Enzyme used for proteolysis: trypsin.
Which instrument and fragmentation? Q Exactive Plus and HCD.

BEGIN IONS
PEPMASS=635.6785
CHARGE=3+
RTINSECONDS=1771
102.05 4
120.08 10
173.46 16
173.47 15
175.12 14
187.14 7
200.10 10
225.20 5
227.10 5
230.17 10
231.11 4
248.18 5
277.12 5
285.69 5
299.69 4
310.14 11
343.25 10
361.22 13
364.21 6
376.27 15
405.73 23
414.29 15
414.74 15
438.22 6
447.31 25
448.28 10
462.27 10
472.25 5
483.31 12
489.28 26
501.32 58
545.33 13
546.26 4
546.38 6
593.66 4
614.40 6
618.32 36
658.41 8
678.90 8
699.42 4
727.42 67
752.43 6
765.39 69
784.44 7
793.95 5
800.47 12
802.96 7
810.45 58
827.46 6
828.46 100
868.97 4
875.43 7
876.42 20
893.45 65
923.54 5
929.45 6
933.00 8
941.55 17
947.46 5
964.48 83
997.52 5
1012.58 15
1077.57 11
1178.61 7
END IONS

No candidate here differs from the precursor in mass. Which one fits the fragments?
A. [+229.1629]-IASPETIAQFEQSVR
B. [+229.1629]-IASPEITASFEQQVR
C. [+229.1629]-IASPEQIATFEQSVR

Answer: A, [+229.1629]-IASPETIAQFEQSVR.

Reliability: very high, 99%
Marked peaks: 102.05 is E immonium | 120.08 is F immonium | 175.12 is y1 | 200.10 is int AQ | 227.10 is int PE | 230.17 is intact tag | 277.12 is int FE | 343.25 is b1 | 361.22 is y3 | 414.29 is b2 | 438.22 is y7-H2O++ | 472.25 is y4-NH3 | 483.31 is b3-H2O | 489.28 is y4 | 501.32 is b3 | 618.32 is y5 | 699.42 is a5 | 727.42 is b5 | 765.39 is y6 | 800.47 is a6 | 810.45 is b6-H2O | 828.46 is b6 | 875.43 is y7-H2O | 876.42 is y7-NH3 | 893.45 is y7 | 923.54 is b7-H2O | 941.55 is b7 | 947.46 is y8-NH3 | 964.48 is y8 | 1012.58 is b8 | 1077.57 is y9 | 1178.61 is y10